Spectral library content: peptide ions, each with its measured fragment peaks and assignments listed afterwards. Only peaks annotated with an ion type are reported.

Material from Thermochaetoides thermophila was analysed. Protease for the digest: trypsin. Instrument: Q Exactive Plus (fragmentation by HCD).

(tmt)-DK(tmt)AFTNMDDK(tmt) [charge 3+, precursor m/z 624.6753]
m=230.170 i=65 <intact tag>
m=345.197 i=26 <b_1>
m=351.731 i=11 <b_2++>
m=376.275 i=73 <y_1>
m=387.249 i=23 <b_3++>
m=460.783 i=39 <b_4++>
m=491.302 i=59 <y_2>
m=511.307 i=29 <b_5++>
m=568.329 i=59 <b_6++>
m=606.330 i=46 <y_3>
m=618.672 i=42 <parent-H2O+++>
m=619.003 i=100 <parent-NH3+++>
m=633.849 i=18 <b_7++>
m=691.361 i=52 <b_8++>
m=737.370 i=31 <y_4>
m=748.876 i=56 <b_9++>
m=764.416 i=37 <y_9++>
m=851.413 i=32 <y_5>
m=920.559 i=9 <b_4>
m=952.460 i=34 <y_6>
m=1099.528 i=9 <y_7>
m=1170.565 i=9 <y_8>
Assignment confidence: very high

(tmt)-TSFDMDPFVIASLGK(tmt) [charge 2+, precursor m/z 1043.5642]
m=230.170 i=59 <intact tag>
m=331.217 i=13 <b_1>
m=376.274 i=29 <y_1>
m=418.249 i=10 <b_2>
m=433.296 i=23 <y_2>
m=546.379 i=12 <y_3>
m=565.316 i=8 <b_3>
m=633.411 i=21 <y_4>
m=680.344 i=48 <b_4>
m=704.449 i=22 <y_5>
m=811.382 i=9 <b_5>
m=817.532 i=19 <y_6>
m=916.605 i=7 <y_7>
m=926.410 i=100 <b_6>
m=1034.554 i=8 <parent-H2O++>
m=1160.721 i=62 <y_9>
m=1170.530 i=12 <b_8>
m=1269.598 i=14 <b_9>
m=1406.783 i=9 <y_11>
Assignment confidence: very high

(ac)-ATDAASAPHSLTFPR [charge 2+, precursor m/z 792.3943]
m=114.055 i=6 <b_1>
m=175.119 i=7 <y_1>
m=197.092 i=9 <b_2-H2O>
m=215.103 i=8 <b_2>
m=217.082 i=16 <int(TD)>
m=235.119 i=10 <int(PH)>
m=272.171 i=11 <y_2>
m=288.118 i=11 <int(TDA)>
m=312.118 i=28 <b_3-H2O>
m=330.129 i=49 <b_3>
m=401.165 i=52 <b_4>
m=429.234 i=8 <y_7++>
m=472.203 i=13 <b_5>
m=477.760 i=9 <y_8++>
m=520.288 i=7 <y_4>
m=541.225 i=9 <b_6-H2O>
m=633.370 i=8 <y_5>
m=720.403 i=24 <y_6>
m=857.458 i=11 <y_7>
m=954.514 i=100 <y_8>
m=1025.551 i=21 <y_9>
m=1112.582 i=43 <y_10>
m=1183.620 i=30 <y_11>
m=1254.655 i=9 <y_12>
m=1369.676 i=6 <y_13>
Assignment confidence: very high

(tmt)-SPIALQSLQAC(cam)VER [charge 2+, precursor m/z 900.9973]
m=175.119 i=42 <y_1>
m=230.170 i=100 <intact tag>
m=289.207 i=38 <a_1>
m=317.201 i=92 <b_1>
m=499.342 i=17 <a_3>
m=527.338 i=26 <b_3>
m=598.375 i=36 <b_4>
m=711.459 i=23 <b_5>
m=839.518 i=22 <b_6>
m=891.991 i=30 <parent-H2O++>
m=892.484 i=43 <parent-NH3++>
m=926.555 i=15 <b_7>
m=962.472 i=39 <y_8>
m=1039.633 i=14 <b_8>
m=1090.529 i=37 <y_9>
m=1167.693 i=13 <b_9>
m=1203.613 i=43 <y_10>
m=1274.651 i=44 <y_11>
m=1484.787 i=93 <y_13>
Assignment confidence: very high

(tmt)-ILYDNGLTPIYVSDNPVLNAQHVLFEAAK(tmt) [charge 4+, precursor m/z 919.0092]
m=136.075 i=15 <imm Y>
m=183.149 i=40 <int(PI-CO)>
m=211.143 i=28 <int(PI)>
m=230.170 i=16 <intact tag>
m=374.206 i=31 <int(PIY)>
m=376.275 i=37 <y_1>
m=447.312 i=24 <y_2>
m=456.338 i=17 <b_2>
m=518.348 i=26 <y_3>
m=619.399 i=15 <b_3>
m=647.390 i=27 <y_4>
m=734.427 i=36 <b_4>
m=785.450 i=13 <y_12++>
m=794.460 i=39 <y_5>
m=848.470 i=19 <b_5>
m=883.510 i=55 <y_14++>
m=905.491 i=98 <b_6>
m=907.546 i=62 <y_6>
m=940.532 i=19 <y_15++>
m=990.581 i=19 <a_7>
m=998.044 i=14 <y_16++>
m=1006.611 i=30 <y_7>
m=1018.575 i=68 <b_7>
m=1041.560 i=48 <y_17++>
m=1091.096 i=31 <y_18++>
m=1101.612 i=38 <b_8-H2O>
m=1119.622 i=100 <b_8>
m=1143.668 i=34 <y_8>
m=1172.626 i=35 <y_19++>
m=1277.693 i=30 <y_21++>
m=1329.752 i=14 <b_10>
m=1342.766 i=13 <y_10>
m=1456.810 i=16 <y_11>
Assignment confidence: high